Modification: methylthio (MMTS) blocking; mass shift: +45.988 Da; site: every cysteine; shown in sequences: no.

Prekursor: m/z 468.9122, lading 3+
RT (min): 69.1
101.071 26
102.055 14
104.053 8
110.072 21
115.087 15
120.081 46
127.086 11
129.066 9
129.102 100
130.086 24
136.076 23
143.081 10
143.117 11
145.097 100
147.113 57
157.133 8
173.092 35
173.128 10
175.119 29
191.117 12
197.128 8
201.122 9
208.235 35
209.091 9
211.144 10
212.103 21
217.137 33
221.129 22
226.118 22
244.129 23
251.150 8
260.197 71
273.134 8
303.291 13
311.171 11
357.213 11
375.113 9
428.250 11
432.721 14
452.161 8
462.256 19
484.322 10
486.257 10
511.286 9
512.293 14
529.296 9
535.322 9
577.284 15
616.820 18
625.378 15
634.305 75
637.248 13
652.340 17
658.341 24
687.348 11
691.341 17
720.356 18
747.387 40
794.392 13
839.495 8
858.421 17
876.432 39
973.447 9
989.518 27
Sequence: TADKIELGDSDLK
Confidence: very high
Chemical formula: C59H101N15O24
Calculated monoisotopic mass: 1403.7144 Da
Mass error: +0.3 ppm
Matched intensity: 56%
Protein: Nuclear factor related to kappa-B-binding protein (Nfrkb, Q6PIJ4)
Location: 246-258
Neutral mass: 1403.715 Da
Order not fixed by the main ion series: D3-K4, S10-D11
Peak identities: 102.055 (E immonium), 129.102 (y1-H2O), 130.086 (y1-NH3), 145.097 (a2), 147.113 (y1), 173.092 (b2), 244.129 (int DK), 260.197 (y2), 357.213 (y3-H2O), 375.113 (int GDSD), 428.250 (int ADKI), 462.256 (y4), 486.257 (y9-H2O++), 511.286 (b5-H2O), 529.296 (b5), 577.284 (y5), 616.820 (y11++), 634.305 (y6), 652.340 (y12++), 658.341 (b6), 747.387 (y7), 858.421 (y8-H2O), 876.432 (y8), 989.518 (y9)

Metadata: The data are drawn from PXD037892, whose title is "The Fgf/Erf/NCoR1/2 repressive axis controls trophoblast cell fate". In terms of species, the sample is from Mus musculus. The protease here was trypsin. Dissociation method: HCD.